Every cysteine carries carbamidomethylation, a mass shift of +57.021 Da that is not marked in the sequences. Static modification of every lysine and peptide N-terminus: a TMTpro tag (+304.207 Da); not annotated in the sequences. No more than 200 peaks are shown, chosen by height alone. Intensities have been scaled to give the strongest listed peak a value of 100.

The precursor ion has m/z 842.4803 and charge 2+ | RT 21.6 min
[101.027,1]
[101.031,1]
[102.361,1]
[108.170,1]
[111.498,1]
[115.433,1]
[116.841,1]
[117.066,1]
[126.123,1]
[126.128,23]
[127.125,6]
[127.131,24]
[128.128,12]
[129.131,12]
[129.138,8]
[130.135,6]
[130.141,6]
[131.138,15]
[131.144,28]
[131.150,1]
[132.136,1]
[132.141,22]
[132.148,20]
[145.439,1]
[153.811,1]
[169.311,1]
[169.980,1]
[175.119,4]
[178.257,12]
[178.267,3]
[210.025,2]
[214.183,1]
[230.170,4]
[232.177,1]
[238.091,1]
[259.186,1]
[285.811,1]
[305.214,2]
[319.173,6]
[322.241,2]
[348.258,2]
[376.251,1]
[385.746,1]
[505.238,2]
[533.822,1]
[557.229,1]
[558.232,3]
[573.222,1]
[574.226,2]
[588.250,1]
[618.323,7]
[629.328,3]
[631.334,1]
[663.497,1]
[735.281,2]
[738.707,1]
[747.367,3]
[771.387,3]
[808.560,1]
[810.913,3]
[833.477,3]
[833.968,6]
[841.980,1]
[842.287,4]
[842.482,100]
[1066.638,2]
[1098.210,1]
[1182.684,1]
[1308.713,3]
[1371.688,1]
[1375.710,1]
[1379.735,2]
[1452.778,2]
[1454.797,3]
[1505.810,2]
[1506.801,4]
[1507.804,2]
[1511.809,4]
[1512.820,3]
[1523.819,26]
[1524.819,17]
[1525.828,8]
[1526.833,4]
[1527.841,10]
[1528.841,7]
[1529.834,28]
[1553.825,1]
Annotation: 126.12 (reporter ion); 126.13 (reporter ion); 127.13 (reporter ion); 127.13 (reporter ion); 128.13 (reporter ion); 129.13 (reporter ion); 129.14 (reporter ion); 130.14 (reporter ion); 130.14 (reporter ion); 131.14 (reporter ion); 131.14 (reporter ion); 131.15 (reporter ion); 132.14 (reporter ion); 132.14 (reporter ion); 132.15 (reporter ion); 175.12 (y1+); 305.21 (whole tag); 319.17 (y3+); 348.26 (a1+); 376.25 (b1+); 505.24 (y5+); 618.32 (y6+); 747.37 (y7+); 808.56 (b2+); 833.48 (precursor-H2O++); 833.97 (precursor-NH3++); 842.48 (precursor++); 1066.64 (b4+); 1308.71 (y9+)
Sequences that fit: {"AKEELGEGSR": "high"}
Chemical formula: C59[13C]14H124N16[15N]4O24; Theoretical neutral mass: 1682.9448 Da; Share of listed intensity explained: 63%; Bond coverage: 7 of 9; Residues the ladder does not order: G6-E7, G8-S9

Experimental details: The sample originates from Mus musculus. Conditions of this sample: material: heart. Protein cleavage by trypsin. Which instrument and fragmentation? Orbitrap Fusion Lumos and HCD.